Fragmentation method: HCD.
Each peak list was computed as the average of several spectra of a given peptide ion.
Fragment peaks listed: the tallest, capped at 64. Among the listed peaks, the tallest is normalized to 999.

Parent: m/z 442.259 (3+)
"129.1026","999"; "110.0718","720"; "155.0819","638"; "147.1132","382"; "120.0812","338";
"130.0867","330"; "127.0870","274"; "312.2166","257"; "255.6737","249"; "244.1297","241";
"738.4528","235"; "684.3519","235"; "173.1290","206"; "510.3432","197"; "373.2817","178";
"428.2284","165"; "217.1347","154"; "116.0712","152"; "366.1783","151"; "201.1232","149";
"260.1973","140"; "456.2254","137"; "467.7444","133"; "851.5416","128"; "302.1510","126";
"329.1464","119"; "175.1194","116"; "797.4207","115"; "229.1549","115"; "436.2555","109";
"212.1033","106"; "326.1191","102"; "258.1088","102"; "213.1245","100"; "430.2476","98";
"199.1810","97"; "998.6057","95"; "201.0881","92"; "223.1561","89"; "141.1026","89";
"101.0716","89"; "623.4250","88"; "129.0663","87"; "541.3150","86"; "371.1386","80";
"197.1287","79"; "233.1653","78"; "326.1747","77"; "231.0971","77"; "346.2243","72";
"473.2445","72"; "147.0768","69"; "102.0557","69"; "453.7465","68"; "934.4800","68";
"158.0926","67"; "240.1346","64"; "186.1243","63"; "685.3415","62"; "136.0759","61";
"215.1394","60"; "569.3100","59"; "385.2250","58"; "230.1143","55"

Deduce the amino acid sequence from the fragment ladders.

The uncharged mass of the precursor at m/z 442.259 (3+) is 1323.755 Da.

y ladder, starting at 19.018 for water plus a proton, read from the C-terminus:
y1 147.1132: +128.0954 = K
y2 260.1973: +113.0841 = L/I
y3 373.2817: +113.0844 = L/I
y4 510.3432: +137.0615 = H
y5 623.4250: +113.0818 = L/I
y6 738.4528: +115.0278 = D
y7 851.5416: +113.0888 = L/I
y8 998.6057: +147.0641 = F
Step from the final y ion to the whole peptide (MH+): 326.16 = a stretch that the mass alone does not identify

Together the steps give <gap 326.16>FLDLHLLK, with each open stretch written as its mass. Any L could be I.

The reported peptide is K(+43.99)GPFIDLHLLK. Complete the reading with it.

326.16: K(+43.99)GP, 326.159 by calculation
The whole peptide comes to 1323.755 Da, against 1323.755 measured.

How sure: near certain, 99%
Assignments: y1 at 147.1132; y2 at 260.1973; y3 at 373.2817; y4 at 510.3432; y4^2 at 255.6737; y5 at 623.4250; y5^2 at 312.2166; y6 at 738.4528; y7 at 851.5416; y8 at 998.6057; b2 at 230.1143; y1-H2O at 129.1026; y1-NH3 at 130.0867; b2-H2O at 212.1033; b3-H2O^2 at 155.0819; b4-H2O at 456.2254; b5-H2O at 569.3100; b7-H2O at 797.4207; b8-H2O at 934.4800; b8-H2O^2 at 467.7444; parent-H2O^3 at 436.2555; GPF internal at 302.1510; DLH internal at 366.1783; PFID internal at 473.2445; immonium H at 110.0718; immonium F at 120.0812